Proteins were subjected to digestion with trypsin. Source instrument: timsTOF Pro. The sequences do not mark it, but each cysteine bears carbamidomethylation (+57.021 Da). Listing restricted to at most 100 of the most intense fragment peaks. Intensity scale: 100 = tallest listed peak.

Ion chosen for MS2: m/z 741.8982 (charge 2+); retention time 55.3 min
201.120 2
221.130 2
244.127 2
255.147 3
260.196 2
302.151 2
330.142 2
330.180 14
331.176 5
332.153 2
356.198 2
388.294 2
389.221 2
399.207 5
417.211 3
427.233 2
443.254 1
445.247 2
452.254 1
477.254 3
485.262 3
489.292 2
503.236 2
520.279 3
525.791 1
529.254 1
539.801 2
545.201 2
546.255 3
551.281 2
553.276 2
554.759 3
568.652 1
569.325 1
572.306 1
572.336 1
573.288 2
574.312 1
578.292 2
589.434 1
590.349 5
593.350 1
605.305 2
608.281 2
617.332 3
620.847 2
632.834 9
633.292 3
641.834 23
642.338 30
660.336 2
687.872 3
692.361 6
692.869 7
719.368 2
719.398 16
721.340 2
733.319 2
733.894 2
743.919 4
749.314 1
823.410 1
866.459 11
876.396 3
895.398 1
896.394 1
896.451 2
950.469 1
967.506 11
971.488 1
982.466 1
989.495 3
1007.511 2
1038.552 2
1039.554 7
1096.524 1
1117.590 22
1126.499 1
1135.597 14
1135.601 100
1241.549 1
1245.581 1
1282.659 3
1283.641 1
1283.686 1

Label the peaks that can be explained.
- y2, 260.196
- y3, 388.294
- y5, 590.349
- y6, 719.398
- y7, 866.459
- y8, 967.506
- y9, 1038.552
- y10, 1135.601
- y11, 1282.659
- y11++, 641.834
- y12++, 692.361
- b2, 201.120
- b4, 445.247
- b6, 617.332
- y5-H2O, 572.336
- y8-NH3, 950.469
- y10-H2O, 1117.590
- y11-H2O++, 632.834
- b3-H2O, 330.180
- b4-H2O, 427.233
- b12-NH3++, 660.336
- int. DK, 244.127
- int. TFPA, 417.211
- int. PATFE, 546.255
- y11++ isotope, 642.338
- y12++ isotope, 692.869

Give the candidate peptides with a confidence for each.
VTFPATFESDKIK (99%)

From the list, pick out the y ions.
y2, y3, y5, y6, y7, y8, y9, y10, y11 and y12.